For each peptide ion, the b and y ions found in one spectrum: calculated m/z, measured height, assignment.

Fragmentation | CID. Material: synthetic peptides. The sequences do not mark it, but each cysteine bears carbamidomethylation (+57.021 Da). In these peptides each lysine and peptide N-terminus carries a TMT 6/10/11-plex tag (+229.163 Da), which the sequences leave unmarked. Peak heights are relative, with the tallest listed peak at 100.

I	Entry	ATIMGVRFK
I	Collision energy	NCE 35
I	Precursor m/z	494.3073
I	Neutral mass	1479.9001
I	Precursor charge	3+
Peak m/z	Abund	label
301.207	9	b1
340.226	3	y3^2
376.276	55	y1
389.760	3	y4^2
402.255	15	b2
418.271	6	y5^2
479.789	100	b7^2
483.791	9	y6^2
515.339	39	b3
523.344	85	y2
540.333	12	y7^2
553.323	6	b8^2
590.857	33	y8^2
646.380	30	b4
679.445	3	y3
703.401	45	b5
802.469	12	b6

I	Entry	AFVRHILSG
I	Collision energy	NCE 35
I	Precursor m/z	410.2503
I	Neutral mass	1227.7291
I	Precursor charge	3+
Peak m/z	Abund	label
163.071	12	y2
276.155	2	y3
352.226	2	b4^2
391.238	2	y7^2
420.756	16	b5^2
477.298	51	b6^2
533.840	100	b7^2
577.356	2	b8^2

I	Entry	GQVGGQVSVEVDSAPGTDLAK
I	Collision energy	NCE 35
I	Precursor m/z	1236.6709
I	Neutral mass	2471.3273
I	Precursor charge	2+
Peak m/z	Abund	label
376.276	8	y1
415.250	6	b2
447.313	4	y2
514.319	7	b3
560.397	30	y3
571.340	3	b4
628.362	3	b5
675.424	4	y4
756.420	24	b6
776.472	4	y5
833.493	5	y6
855.489	25	b7
930.546	100	y7
942.521	13	b8
1001.583	14	y8
1041.589	22	b9
1088.615	96	y9
1170.632	34	b10
1203.642	28	y10
1269.700	24	b11
1302.710	19	y11
1384.727	91	b12
1431.753	27	y12
1471.759	18	b13
1530.821	8	y13
1542.796	54	b14
1617.853	25	y14
1639.849	2	b15
1696.870	2	b16
1716.922	8	y15
1797.918	3	b17
1902.002	3	y17
1912.945	25	b18
1959.023	10	y18

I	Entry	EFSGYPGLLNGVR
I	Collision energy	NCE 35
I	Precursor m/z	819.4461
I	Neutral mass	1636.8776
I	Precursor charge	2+
Peak m/z	Abund	label
331.209	29	y3
359.213	56	b1
445.252	6	y4
506.281	35	b2
558.336	11	y5
566.809	2	y11^2
593.313	34	b3
650.335	77	b4
671.420	6	y6
728.441	10	y7
813.398	29	b5
825.494	100	y8
910.451	2	b6
967.472	23	b7
988.557	23	y9
1045.579	53	y10
1080.556	32	b8
1132.611	71	y11
1193.640	21	b9
1279.679	81	y12
1307.683	13	b10
1364.705	8	b11
1463.773	24	b12

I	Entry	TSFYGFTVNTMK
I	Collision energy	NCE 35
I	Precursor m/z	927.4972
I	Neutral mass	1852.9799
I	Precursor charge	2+
Peak m/z	Abund	label
331.218	18	b1
376.276	43	y1
418.250	29	b2
507.316	31	y2
535.299	3	y7^2
565.318	56	b3
608.364	33	y3
722.407	80	y4
728.382	65	b4
785.403	54	b5
821.475	43	y5
932.472	30	b6
1033.519	40	b7
1069.591	30	y7
1126.613	100	y8
1132.588	27	b8
1246.631	24	b9
1289.676	53	y9
1347.678	16	b10
1436.745	20	y10
1478.719	15	b11
1523.777	28	y11

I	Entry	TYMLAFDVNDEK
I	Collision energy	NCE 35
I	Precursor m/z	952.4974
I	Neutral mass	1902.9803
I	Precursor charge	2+
Peak m/z	Abund	label
331.218	14	b1
376.276	35	y1
494.281	36	b2
505.318	100	y2
583.798	3	y8^2
620.345	12	y3
625.322	74	b3
734.388	29	y4
738.406	74	b4
787.392	1	y11^2
809.443	84	b5
833.457	98	y5
956.511	7	b6
1071.538	93	b7
1095.552	56	y7
1166.589	60	y8
1170.607	17	b8
1279.673	35	y9
1284.650	8	b9
1399.677	50	b10
1410.714	17	y10
1528.719	14	b11
1573.777	11	y11